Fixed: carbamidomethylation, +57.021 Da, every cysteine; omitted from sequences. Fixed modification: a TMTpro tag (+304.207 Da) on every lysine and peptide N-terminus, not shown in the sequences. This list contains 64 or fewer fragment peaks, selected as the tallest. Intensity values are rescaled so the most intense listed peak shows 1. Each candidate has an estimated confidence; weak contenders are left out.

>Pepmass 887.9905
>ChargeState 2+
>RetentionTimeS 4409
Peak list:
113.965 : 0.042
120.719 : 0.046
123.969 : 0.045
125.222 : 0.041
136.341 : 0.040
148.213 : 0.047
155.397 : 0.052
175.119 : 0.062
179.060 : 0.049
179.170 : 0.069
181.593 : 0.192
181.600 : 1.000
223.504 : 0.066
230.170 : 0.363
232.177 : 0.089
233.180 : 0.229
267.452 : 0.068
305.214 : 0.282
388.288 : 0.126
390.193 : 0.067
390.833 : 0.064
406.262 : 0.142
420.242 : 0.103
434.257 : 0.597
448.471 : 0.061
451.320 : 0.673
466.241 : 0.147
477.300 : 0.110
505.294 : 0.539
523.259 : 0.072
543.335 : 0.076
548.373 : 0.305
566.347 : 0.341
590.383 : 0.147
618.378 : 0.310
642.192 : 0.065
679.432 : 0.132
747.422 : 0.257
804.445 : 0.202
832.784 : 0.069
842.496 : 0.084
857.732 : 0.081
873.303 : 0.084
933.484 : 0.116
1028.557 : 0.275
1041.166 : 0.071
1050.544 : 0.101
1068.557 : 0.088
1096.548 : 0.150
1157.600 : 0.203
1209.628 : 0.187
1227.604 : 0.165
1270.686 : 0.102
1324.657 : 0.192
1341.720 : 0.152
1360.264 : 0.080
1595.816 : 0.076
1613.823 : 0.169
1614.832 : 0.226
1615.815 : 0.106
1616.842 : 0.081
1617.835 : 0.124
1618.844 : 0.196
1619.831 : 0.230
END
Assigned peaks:
ion	m/z
y_1	451.320
y_2	566.347
y_3	679.432
y_4	842.496
y_6	1028.557
y_7	1157.600
y_8	1270.686
y_9	1341.720
b_1	434.257
b_2	505.294
b_3	618.378
b_4	747.422
b_5	804.445
b_6	933.484
b_7	1096.548
b_8	1209.628
b_9	1324.657
a_1	406.262
a_2	477.300
a_3	590.383
a_7	1068.557
tag ion	305.214
Suggested sequence: EAIEGT[Formyl]YIDK
Assignment confidence: fairly high
Competing matches: none
Mods: formylation on T6 | Formula: C67[13C]14H129N13[15N]4O26 | Monoisotopic mass: 1773.9646 Da | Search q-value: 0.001

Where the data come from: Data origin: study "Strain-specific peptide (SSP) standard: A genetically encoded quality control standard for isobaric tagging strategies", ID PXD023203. Species sampled: Mus musculus. Cleaved with trypsin. Data were collected with HCD fragmentation on Orbitrap Eclipse.